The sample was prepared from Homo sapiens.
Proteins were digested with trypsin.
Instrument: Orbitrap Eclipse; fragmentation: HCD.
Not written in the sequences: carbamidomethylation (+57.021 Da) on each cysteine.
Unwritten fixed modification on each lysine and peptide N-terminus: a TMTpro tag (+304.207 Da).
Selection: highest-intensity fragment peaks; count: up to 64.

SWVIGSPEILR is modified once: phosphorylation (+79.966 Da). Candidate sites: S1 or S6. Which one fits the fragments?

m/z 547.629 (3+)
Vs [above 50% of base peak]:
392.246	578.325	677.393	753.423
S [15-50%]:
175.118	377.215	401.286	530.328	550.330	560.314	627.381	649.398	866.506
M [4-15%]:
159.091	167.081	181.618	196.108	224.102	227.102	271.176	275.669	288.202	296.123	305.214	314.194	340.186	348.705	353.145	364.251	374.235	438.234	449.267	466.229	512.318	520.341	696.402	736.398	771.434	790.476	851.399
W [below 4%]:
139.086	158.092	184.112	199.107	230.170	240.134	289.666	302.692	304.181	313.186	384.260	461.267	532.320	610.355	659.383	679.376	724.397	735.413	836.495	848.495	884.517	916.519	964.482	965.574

b1 at 392.246, b2 at 578.325 and b3 at 677.393 can be matched with the modification on S6, but not with it on S1. The modification is located at S6, i.e. SWVIGS[+79.9663]PEILR.

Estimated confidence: 99%
Peak identities: y1-NH3 = 158.09 | imm. W = 159.09 | y1 = 175.12 | int. PE-CO = 199.11 | int. PE = 227.10 | y2-NH3 = 271.18 | y2 = 288.20 | intact tag = 305.21 | y5^2 = 314.19 | int. PEI = 340.19 | y6-H3PO4^2 = 348.71 | a1 = 364.25 | y7-H3PO4^2 = 377.22 | y3-NH3 = 384.26 | b1 = 392.25 | y3 = 401.29 | y4-H2O = 512.32 | y4 = 530.33 | a2 = 550.33 | b2-H2O = 560.31 | b2 = 578.33 | y5-NH3 = 610.36 | y5 = 627.38 | a3 = 649.40 | b3-H2O = 659.38 | b3 = 677.39 | y6-H3PO4 = 696.40 | y7-H3PO4 = 753.42 | b4 = 790.48 | y7 = 851.40 | y8-H3PO4 = 866.51 | b6-H3PO4 = 916.52 | y8 = 964.48 | y9-H3PO4 = 965.57